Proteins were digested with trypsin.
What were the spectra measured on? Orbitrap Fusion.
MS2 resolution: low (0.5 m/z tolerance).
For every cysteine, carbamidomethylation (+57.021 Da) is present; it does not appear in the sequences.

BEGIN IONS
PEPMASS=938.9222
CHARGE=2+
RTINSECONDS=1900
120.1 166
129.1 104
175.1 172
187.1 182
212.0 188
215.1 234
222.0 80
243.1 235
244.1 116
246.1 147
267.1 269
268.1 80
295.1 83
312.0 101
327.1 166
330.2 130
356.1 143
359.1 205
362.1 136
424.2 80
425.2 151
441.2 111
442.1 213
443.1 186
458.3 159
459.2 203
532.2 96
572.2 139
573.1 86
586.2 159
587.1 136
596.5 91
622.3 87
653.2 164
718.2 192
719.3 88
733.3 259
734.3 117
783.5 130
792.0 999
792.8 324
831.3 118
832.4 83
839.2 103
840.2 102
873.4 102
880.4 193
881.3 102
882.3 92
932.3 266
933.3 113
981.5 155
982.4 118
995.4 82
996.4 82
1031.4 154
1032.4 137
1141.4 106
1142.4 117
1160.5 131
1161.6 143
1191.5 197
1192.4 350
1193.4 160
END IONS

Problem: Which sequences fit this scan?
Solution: MYPNDDCTFFQVLAR
Probability: 99%

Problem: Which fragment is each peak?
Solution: imm F at 120.1, y(1) at 175.1, y(2) at 246.1, a(2) at 267.1, b(2) at 295.1, y(3) at 359.1, y(4)-17 or y(7)^2+ at 441.2, y(4) at 458.3, y(5) at 586.2, b(6)-18 at 718.2, b(6)-18 isotope at 719.3, y(6) at 733.3, y(6) isotope at 734.3, y(13)^2+ at 792.0, y(14)^2+ at 873.4, y(7) at 880.4, y(7) isotope at 881.3, y(8) at 981.5, y(8) isotope at 982.4, y(9) at 1141.4

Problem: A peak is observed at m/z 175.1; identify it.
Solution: It is y(1) at m/z 175.1: the last residue (R), charge 1+.

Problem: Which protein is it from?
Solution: 116 kDa U5 small nuclear ribonucleoprotein component (Dmel\CG4849, Q9VAX8, Drosophila melanogaster), residues 484 to 498 (not unique: other genes encoding it, 1).

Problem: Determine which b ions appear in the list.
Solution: b2.

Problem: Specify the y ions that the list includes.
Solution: y1, y2, y3, y4, y5, y6, y7, y8, y9, y13 and y14.